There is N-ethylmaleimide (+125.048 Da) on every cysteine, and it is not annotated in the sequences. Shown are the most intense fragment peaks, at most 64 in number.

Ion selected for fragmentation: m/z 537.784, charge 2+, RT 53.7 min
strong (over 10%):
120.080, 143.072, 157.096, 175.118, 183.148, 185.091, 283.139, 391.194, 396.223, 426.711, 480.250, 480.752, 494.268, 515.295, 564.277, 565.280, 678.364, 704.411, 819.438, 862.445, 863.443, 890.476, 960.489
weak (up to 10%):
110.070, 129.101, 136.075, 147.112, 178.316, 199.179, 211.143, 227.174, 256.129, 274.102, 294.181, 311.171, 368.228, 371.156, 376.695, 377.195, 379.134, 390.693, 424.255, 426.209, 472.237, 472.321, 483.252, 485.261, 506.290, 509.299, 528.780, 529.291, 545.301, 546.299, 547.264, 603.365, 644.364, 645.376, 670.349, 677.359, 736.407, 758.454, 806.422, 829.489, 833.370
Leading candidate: SPADTMAILR - near certain
Molecular formula: C45H79N13O15S
Monoisotopic mass: 1073.5539 Da
Intensity explained: 21%
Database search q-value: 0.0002
Assigned peaks: 175.118: y1 | 472.321: y4 | 603.365: y5 | 704.411: y6 | 819.438: y7 | 890.476: y8 | 494.268: y9 2+ | 185.091: b2 | 256.129: b3 | 371.156: b4 | 485.261: y9-H2O 2+ | 157.096: a2 | 528.780: precursor-H2O 2+

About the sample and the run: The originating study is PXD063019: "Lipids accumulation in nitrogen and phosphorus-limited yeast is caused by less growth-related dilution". Species in the dataset: Yarrowia lipolytica and Rhodotorula toruloides. Recorded for this sample: strain: IFO0880; material: cells; method: label-free data-dependent acquisition, Orbitrap Fusion Lumos. Enzyme: trypsin. Precursor fragmentation: HCD.